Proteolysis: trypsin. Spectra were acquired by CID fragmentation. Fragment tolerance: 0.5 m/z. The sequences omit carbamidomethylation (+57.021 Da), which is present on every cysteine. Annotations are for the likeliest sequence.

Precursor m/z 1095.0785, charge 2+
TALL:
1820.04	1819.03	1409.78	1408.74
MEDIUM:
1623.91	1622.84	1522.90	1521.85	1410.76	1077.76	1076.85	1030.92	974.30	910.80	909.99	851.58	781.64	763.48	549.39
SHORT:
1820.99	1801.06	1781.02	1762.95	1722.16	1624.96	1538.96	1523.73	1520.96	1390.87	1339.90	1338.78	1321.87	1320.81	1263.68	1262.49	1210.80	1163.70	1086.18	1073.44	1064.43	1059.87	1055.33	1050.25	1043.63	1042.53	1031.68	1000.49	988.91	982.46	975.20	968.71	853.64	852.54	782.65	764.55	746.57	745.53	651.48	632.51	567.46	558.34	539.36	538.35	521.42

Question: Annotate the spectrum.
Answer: 538.35 y4 | 851.58 y7 | 1210.80 y10 | 1408.74 y12 | 1521.85 y13 | 1622.84 y14 | 1819.03 y16 | 909.99 y16 2+ | 974.30 y17 2+ | 1030.92 y18 2+ | 567.46 b5 | 781.64 b7 | 1338.78 b12 | 1538.96 b14 | 1781.02 b16 | 521.42 y4-NH3 | 1390.87 y12-H2O | 1801.06 y16-H2O | 549.39 b5-H2O | 763.48 b7-H2O | 1320.81 b12-H2O | 1520.96 b14-H2O | 1762.95 b16-H2O | 1086.18 precursor-H2O 2+ | 782.65 b7 M+1 | 852.54 y7 M+1 | 1339.90 b12 M+1 | 1409.78 y12 M+1 | 1522.90 y13 M+1 | 1623.91 y14 M+1 | 1820.04 y16 M+1

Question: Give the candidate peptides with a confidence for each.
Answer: EIKPVTLPTDEDSILEYVK 99%

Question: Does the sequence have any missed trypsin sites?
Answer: It has none.

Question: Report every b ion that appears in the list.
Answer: b5, b7, b12, b14 and b16.

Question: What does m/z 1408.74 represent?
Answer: That's y12 at m/z 1408.74, in other words the last 12 residues (PTDEDSILEYVK), charge 1+.